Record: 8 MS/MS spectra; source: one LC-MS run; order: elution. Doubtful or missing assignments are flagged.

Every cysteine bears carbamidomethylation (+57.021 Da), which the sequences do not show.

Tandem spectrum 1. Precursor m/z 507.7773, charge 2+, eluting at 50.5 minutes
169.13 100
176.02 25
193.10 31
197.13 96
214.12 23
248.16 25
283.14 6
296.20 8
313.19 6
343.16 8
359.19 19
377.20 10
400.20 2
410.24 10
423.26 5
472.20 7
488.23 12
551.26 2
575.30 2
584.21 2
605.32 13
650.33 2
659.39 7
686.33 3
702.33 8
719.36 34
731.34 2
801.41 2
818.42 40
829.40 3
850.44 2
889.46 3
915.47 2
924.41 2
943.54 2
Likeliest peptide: (+26)-VAVNVEETK
Probability: 0.85
Cleavages seen: 6 of 8; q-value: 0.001; Measured neutral mass: 1013.540 Da
Peaks accounted for: a2 = 169.13; b2 = 197.13; internal VN = 214.12; y2 = 248.16; b3 = 296.20; internal VNV = 313.19; internal NVE = 343.16; y3-18 = 359.19; y3 = 377.20; b4 = 410.24; internal NVEE = 472.20; y4-18 = 488.23; y5 = 605.32; y6-17 = 702.33; y6 = 719.36; y7 = 818.42; b8-18 = 850.44; y8 = 889.46

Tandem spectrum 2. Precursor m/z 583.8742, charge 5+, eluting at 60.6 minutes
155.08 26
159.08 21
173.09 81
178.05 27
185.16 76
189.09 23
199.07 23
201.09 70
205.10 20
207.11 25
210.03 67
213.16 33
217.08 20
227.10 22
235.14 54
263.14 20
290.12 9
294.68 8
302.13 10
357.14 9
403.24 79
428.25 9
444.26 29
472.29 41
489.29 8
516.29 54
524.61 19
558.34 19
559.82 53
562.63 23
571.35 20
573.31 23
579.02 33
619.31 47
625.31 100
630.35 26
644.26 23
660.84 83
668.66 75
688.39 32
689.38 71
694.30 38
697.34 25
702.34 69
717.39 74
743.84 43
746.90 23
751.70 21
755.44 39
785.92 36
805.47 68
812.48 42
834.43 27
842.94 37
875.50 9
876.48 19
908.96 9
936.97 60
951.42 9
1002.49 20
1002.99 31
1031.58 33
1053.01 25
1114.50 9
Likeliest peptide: AETGSESFTMGMNHLSDKTTAEVTGRR picked at isotope +2
Probability: 0.90
Cleavages seen: 12 of 26; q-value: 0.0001; From protein: Cystein proteinase inhibitor protein salarin (salarin, Q70SU8); Protein's organism: Salmo salar; Measured neutral mass: 2914.335 Da (M+2 peak)
Peaks accounted for: a2 = 173.09; b2 = 201.09; internal TMG = 290.12; y5^2 = 294.68; b3 = 302.13; y4 = 489.29; y10^2 = 559.82; b7-18 = 644.26; y12^2 = 660.84; y18^3 = 668.66; y19^3 = 702.34; y6 = 717.39; y14^2 = 785.92; y15-17^2 = 834.43; y15^2 = 842.94; y17^2 = 936.97; y18^2 = 1002.49; y18^2 13C = 1002.99; y19^2 = 1053.01

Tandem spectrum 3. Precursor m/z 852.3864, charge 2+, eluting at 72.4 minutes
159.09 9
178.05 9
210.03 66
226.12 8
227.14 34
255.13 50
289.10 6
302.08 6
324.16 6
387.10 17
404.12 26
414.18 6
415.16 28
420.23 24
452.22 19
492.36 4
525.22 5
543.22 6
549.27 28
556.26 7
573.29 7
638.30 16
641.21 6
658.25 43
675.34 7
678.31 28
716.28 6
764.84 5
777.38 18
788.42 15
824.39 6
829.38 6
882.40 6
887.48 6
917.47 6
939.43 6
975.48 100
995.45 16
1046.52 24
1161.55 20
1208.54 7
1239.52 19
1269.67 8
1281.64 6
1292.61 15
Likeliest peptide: (+26)-IDCQDAPTVEECIK
Probability: 0.90
Cleavages seen: 9 of 13; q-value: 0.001; Measured neutral mass: 1702.758 Da
Peaks accounted for: a2 = 227.14; b2 = 255.13; internal CQ = 289.10; internal DCQ = 404.12; b3 = 415.16; y3 = 420.23; b4 = 543.22; y4 = 549.27; internal PTVEE = 556.26; b5 = 658.25; y5 = 678.31; y6 = 777.38; y8 = 975.48; y9 = 1046.52; y10 = 1161.55

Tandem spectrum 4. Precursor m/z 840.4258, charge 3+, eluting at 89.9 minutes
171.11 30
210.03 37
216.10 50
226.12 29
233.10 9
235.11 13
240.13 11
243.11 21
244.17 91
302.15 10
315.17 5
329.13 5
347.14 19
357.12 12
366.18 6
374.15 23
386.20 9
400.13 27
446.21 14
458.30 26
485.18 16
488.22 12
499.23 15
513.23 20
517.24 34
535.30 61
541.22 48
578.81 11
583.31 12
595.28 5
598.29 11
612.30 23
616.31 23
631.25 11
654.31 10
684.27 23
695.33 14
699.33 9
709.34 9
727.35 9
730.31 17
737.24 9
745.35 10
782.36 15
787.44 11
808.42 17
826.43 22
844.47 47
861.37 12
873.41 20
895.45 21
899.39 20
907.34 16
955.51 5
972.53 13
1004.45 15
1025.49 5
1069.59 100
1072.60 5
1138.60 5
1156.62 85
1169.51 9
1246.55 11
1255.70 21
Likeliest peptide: AVSQMVEQM(ox)NQVSPQGTEVTLPK picked at isotope +2
Probability: 0.85
Cleavages seen: 12 of 22; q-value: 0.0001; From protein: Plasma protease C1 inhibitor (LOC106602690, A0A1S3RGH0); Protein's organism: Salmo salar; Measured neutral mass: 2518.256 Da (M+2 peak)
Peaks accounted for: b2 = 171.11; internal SQ = 216.10; internal PQ = 226.12; b3-18 = 240.13; internal NQ = 243.11; y2 = 244.17; internal VSQ = 315.17; internal SQM-18 = 329.13; internal SQM = 347.14; b4 = 386.20; internal VSQM = 446.21; y4 = 458.30; internal QMVE = 488.22; b5-18 = 499.23; internal PQGTE = 513.23; b5 = 517.24; y10^2 = 535.30; y11^2 = 578.81; internal PQGTEV = 612.30; b6 = 616.31; b7-18 = 727.35; b7 = 745.35; y8 = 844.47; b8 = 873.41; y9-17 = 955.51; y9 = 972.53; y10 = 1069.59; y11 = 1156.62

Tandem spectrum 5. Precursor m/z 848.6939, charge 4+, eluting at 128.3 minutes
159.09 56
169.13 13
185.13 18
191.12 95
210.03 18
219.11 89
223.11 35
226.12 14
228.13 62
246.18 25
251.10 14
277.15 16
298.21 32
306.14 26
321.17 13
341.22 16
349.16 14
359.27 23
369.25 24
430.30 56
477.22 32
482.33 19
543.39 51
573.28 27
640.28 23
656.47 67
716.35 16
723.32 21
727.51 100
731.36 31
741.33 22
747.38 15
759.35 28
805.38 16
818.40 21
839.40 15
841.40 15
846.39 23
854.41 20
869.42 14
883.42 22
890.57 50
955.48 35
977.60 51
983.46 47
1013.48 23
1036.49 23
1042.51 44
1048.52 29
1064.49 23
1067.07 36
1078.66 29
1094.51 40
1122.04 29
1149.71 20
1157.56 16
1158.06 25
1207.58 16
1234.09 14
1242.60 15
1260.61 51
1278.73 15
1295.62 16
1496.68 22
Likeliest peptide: FASPQLD(-h2o)HWPVPGGHQYTLEATSYALLALVK
Probability: 0.80
Measured neutral mass: 3390.746 Da
Peaks accounted for: Imm-W = 159.09; internal AL = 185.13; a2 = 191.12; b2 = 219.11; internal SY-28 = 223.11; internal PQ = 226.12; y2 = 246.18; internal SY = 251.10; internal ALL = 298.21; b3 = 306.14; internal PGGH = 349.16; y3 = 359.27; internal ALLA = 369.25; y4 = 430.30; internal PGGHQ = 477.22; y5 = 543.39; internal PQLD(-h2o)H = 573.28; internal PGGHQY = 640.28; y6 = 656.47; y7 = 727.51; internal PQLD(-h2o)HW = 759.35; y8 = 890.57; y9 = 977.60; b19-18^2 = 1048.52; b9 = 1064.49; b20^2 = 1122.04; b21^2 = 1157.56; b21^2 13C = 1158.06; b11-18 = 1242.60; b11 = 1260.61; y12 = 1278.73

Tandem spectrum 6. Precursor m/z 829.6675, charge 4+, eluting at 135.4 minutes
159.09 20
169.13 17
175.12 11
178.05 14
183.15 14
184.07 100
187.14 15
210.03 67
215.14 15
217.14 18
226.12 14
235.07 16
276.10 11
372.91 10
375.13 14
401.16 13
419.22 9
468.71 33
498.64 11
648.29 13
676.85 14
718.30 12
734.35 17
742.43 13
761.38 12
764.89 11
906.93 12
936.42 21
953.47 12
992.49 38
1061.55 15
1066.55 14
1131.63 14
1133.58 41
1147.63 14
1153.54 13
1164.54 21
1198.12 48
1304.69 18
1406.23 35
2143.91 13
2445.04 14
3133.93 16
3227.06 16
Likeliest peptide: M(ox)SGTISNTLEFLVRPFEIVLDCKNEGNSK picked at isotope +1
Probability: 0.60
Measured neutral mass: 3314.641 Da (M+1 peak)
Peaks accounted for: b2 = 235.07; b4-18 = 375.13; y8^2 = 468.71; y6 = 648.29; y8 = 936.42; y16^2 = 953.47; y10 = 1164.54; y22^2 = 1304.69

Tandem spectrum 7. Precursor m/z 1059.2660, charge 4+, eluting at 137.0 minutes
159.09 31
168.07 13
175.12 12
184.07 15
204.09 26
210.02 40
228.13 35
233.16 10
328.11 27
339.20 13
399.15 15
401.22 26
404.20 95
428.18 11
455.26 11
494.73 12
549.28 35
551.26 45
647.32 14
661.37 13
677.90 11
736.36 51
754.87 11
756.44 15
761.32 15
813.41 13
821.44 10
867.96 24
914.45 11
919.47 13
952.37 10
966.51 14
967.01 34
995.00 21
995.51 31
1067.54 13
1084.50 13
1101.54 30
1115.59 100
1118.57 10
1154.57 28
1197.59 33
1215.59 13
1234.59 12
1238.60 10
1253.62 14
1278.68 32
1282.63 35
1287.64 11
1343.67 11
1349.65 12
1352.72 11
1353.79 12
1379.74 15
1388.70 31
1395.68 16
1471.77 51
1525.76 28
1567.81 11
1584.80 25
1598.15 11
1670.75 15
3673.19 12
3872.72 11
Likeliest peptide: LFTWLLPDDASFQTQTSLYEYSVHTGDPVLQETCLR picked at isotope +3
Probability: 0.75
Other possibilities: LFTWLLPDDASFQTQ(deam)TSLYEYSVHTGDPVLQETCLR picked at isotope +2 (0.10)
From protein: Galectin-3-binding protein A (LOC106613533, A0A1S3T456); Protein's organism: Salmo salar; Measured neutral mass: 4233.035 Da (M+3 peak)
Peaks accounted for (top candidate): Imm-W = 159.09; y1 = 175.12; a2 = 233.16; internal PDD = 328.11; internal PDDA = 399.15; internal TWL = 401.22; y4 = 549.28; b5 = 661.37; y13-17^2 = 754.87; b6-18 = 756.44; y7 = 919.47; b9 = 1101.54; y9 = 1115.59; b10-18 = 1154.57; y21^2 = 1234.59; y11 = 1287.64; y12 = 1388.70; y13 = 1525.76

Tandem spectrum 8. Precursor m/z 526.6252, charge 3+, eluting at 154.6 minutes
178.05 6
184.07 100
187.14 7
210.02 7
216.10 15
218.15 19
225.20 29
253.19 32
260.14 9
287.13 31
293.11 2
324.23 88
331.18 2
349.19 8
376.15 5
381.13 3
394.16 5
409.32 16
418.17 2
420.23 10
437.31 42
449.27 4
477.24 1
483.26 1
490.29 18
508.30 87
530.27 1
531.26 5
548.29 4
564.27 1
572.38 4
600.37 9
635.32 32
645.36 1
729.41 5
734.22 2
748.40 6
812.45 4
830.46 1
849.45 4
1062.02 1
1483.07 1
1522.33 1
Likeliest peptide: (+26)-LLALYETISQAMKA
Probability: 0.90
Cleavages seen: 11 of 13; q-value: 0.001; Measured neutral mass: 1576.854 Da
Peaks accounted for: internal SQ = 216.10; y2 = 218.15; a2 = 225.20; b2 = 253.19; internal MK = 260.14; internal SQA = 287.13; internal YE = 293.11; b3 = 324.23; y3-18 = 331.18; y3 = 349.19; internal YET-18 = 376.15; internal YET = 394.16; a4 = 409.32; internal SQAM = 418.17; y4 = 420.23; b4 = 437.31; internal ALYE = 477.24; y5-17 = 531.26; y5 = 548.29; a5 = 572.38; b5 = 600.37; y6 = 635.32; b6 = 729.41; y7 = 748.40; b7-18 = 812.45; b7 = 830.46; y8 = 849.45

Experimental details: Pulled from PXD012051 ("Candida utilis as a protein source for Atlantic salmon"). The sample under study is from Salmo salar. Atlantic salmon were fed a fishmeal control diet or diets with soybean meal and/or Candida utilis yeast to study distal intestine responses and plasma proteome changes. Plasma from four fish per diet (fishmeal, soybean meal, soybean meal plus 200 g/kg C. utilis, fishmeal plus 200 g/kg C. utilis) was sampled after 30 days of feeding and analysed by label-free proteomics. Sample details: material: blood plasma. Proteins were proteolysed with trypsin. The measurements were made on Q Exactive.